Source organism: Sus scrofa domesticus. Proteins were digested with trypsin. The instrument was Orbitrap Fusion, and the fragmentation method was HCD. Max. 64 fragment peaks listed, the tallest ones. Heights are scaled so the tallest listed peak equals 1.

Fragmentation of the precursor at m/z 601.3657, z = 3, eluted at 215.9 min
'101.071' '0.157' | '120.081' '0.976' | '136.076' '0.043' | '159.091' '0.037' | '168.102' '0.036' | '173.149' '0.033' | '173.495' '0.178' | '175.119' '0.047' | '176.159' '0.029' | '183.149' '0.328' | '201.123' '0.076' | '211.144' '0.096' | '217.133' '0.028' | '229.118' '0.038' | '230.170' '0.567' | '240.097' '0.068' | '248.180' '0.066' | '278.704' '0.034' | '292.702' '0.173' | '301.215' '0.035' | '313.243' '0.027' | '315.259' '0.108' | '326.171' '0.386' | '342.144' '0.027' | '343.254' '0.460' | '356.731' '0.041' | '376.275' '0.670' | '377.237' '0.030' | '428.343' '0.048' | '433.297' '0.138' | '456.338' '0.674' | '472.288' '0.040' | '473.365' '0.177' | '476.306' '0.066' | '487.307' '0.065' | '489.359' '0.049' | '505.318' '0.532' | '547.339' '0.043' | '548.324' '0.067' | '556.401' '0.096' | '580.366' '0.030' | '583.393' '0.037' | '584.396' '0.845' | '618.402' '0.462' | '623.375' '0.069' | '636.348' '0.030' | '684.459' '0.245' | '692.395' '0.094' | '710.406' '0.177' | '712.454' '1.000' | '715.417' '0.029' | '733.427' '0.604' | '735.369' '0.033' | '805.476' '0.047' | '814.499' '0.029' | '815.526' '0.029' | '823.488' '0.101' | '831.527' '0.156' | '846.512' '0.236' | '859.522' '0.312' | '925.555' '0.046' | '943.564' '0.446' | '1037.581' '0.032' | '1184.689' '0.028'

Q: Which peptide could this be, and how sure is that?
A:
  [TMT6plex]-LLQQFPLDLEK[TMT6plex], 0.99

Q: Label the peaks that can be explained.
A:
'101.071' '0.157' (Q immonium) | '120.081' '0.976' (F immonium) | '136.076' '0.043' (unknown) | '159.091' '0.037' (unknown) | '168.102' '0.036' (unknown) | '173.149' '0.033' (unknown) | '173.495' '0.178' (unknown) | '175.119' '0.047' (unknown) | '176.159' '0.029' (unknown) | '183.149' '0.328' (internal PL-CO) | '201.123' '0.076' (internal LD-CO) | '211.144' '0.096' (internal PL) | '217.133' '0.028' (unknown) | '229.118' '0.038' (internal LD) | '230.170' '0.567' (intact tag) | '240.097' '0.068' (unknown) | '248.180' '0.066' (unknown) | '278.704' '0.034' (unknown) | '292.702' '0.173' (unknown) | '301.215' '0.035' (unknown) | '313.243' '0.027' (unknown) | '315.259' '0.108' (a1+) | '326.171' '0.386' (internal PLD) | '342.144' '0.027' (unknown) | '343.254' '0.460' (b1+) | '356.731' '0.041' (unknown) | '376.275' '0.670' (y1+) | '377.237' '0.030' (unknown) | '428.343' '0.048' (a2+) | '433.297' '0.138' (unknown) | '456.338' '0.674' (b2+) | '472.288' '0.040' (y6++) | '473.365' '0.177' (unknown) | '476.306' '0.066' (unknown) | '487.307' '0.065' (y2-H2O+) | '489.359' '0.049' (unknown) | '505.318' '0.532' (y2+) | '547.339' '0.043' (unknown) | '548.324' '0.067' (unknown) | '556.401' '0.096' (a3+) | '580.366' '0.030' (unknown) | '583.393' '0.037' (unknown) | '584.396' '0.845' (b3+) | '618.402' '0.462' (y3+) | '623.375' '0.069' (unknown) | '636.348' '0.030' (unknown) | '684.459' '0.245' (a4+) | '692.395' '0.094' (unknown) | '710.406' '0.177' (unknown) | '712.454' '1.000' (b4+) | '715.417' '0.029' (y4-H2O+) | '733.427' '0.604' (y4+) | '735.369' '0.033' (unknown) | '805.476' '0.047' (unknown) | '814.499' '0.029' (unknown) | '815.526' '0.029' (unknown) | '823.488' '0.101' (unknown) | '831.527' '0.156' (a5+) | '846.512' '0.236' (y5+) | '859.522' '0.312' (b5+) | '925.555' '0.046' (y6-H2O+) | '943.564' '0.446' (y6+) | '1037.581' '0.032' (unknown) | '1184.689' '0.028' (b8+)